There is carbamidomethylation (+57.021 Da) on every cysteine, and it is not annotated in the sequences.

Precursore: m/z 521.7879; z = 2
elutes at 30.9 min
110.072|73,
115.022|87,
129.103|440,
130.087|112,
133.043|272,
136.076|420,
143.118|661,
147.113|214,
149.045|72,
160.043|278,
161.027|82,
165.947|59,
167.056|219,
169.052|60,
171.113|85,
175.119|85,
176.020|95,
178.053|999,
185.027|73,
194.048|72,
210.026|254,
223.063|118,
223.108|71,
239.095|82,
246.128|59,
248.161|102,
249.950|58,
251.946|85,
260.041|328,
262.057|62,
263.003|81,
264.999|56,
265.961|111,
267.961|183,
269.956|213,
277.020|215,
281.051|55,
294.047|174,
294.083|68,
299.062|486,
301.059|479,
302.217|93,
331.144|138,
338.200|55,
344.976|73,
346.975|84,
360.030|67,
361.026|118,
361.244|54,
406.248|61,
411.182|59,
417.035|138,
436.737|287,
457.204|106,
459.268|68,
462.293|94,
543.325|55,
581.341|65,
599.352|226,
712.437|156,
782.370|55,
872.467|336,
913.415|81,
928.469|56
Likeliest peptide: GICIHTLTK
How sure: 99%
Molecular formula: C45H79N13O13S
Monoisotopic mass: 1041.5641 Da
Intensity explained: 33%
Bonds covered: 7 of 8
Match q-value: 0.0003
Protein: F-box-like/WD repeat-containing protein TBL1XR1 (TBL1XR1, Q9BZK7)
Protein positions: 432-440
Precursor neutral mass: 1041.561 Da
Order not fixed by the main ion series: G1-I2
Peak identities:
110.072|73 "immonium H",
115.022|87 "none",
129.103|440 "y1-H2O",
130.087|112 "y1-NH3",
133.043|272 "immonium C(cam)",
136.076|420 "none",
143.118|661 "a2",
147.113|214 "y1",
149.045|72 "none",
160.043|278 "none",
161.027|82 "none",
165.947|59 "none",
167.056|219 "none",
169.052|60 "none",
171.113|85 "b2",
175.119|85 "none",
176.020|95 "none",
178.053|999 "none",
185.027|73 "none",
194.048|72 "none",
210.026|254 "none",
223.063|118 "none",
223.108|71 "none",
239.095|82 "none",
246.128|59 "none",
248.161|102 "y2",
249.950|58 "none",
251.946|85 "none",
260.041|328 "none",
262.057|62 "none",
263.003|81 "none",
264.999|56 "none",
265.961|111 "none",
267.961|183 "none",
269.956|213 "none",
277.020|215 "none",
281.051|55 "none",
294.047|174 "none",
294.083|68 "none",
299.062|486 "none",
301.059|479 "none",
302.217|93 "none",
331.144|138 "b3",
338.200|55 "none",
344.976|73 "none",
346.975|84 "none",
360.030|67 "none",
361.026|118 "none",
361.244|54 "y3",
406.248|61 "none",
411.182|59 "internal CIH",
417.035|138 "none",
436.737|287 "y7²⁺",
457.204|106 "none",
459.268|68 "none",
462.293|94 "y4",
543.325|55 "none",
581.341|65 "y5-H2O",
599.352|226 "y5",
712.437|156 "y6",
782.370|55 "none",
872.467|336 "y7",
913.415|81 "none",
928.469|56 "none"

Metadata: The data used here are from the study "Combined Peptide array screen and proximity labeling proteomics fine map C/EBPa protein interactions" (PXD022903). Derived from Homo sapiens. Conditions of this sample: strain: NB4; material: cells; extract: neutravidin pulldown of biotinylated proteins; method: BioID, label-free DDA, Q Exactive HF-X. Protein cleavage by trypsin. How were the ions fragmented? By HCD.